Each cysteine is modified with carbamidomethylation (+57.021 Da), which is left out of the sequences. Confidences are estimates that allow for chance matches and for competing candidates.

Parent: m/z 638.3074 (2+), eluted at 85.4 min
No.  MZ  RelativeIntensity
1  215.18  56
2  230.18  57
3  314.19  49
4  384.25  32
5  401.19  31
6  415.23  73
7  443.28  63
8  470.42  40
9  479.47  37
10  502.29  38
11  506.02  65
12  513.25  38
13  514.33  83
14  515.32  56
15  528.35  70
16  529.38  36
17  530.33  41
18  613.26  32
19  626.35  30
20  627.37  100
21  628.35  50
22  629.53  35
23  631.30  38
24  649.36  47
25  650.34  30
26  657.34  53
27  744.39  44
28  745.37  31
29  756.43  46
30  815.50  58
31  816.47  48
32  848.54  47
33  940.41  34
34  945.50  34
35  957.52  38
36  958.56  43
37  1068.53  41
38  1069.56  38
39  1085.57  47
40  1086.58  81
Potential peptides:
1) VDVEALENSAGAT [very high]
Mods: none
Molecular formula: C52H86N14O23
Theoretical neutral mass: 1274.5990 Da
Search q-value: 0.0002
Residues the ladder does not order: V1-D2, N8-S9, A10-G11, A12-T13
Marked peaks: 649.36 y7 | 215.18 b2 +VD | 314.19 b3 +V | 443.28 b4 +E | 514.33 b5 +A | 627.37 b6 +L | 756.43 b7 +E | 957.52 b9 +NS | 1085.57 b11 +AG | 628.35 b6 iso1

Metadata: Biological source: Homo sapiens. Sample conditions: strain: HEK293 Flp-In T-REx; material: centrosome-nucleus complexes; extract: streptavidin pull-down (BioID). Protease: trypsin. Fragment spectra were generated by CID and measured on Orbitrap Fusion. Fragment masses are of low resolution, good to about 0.5 m/z.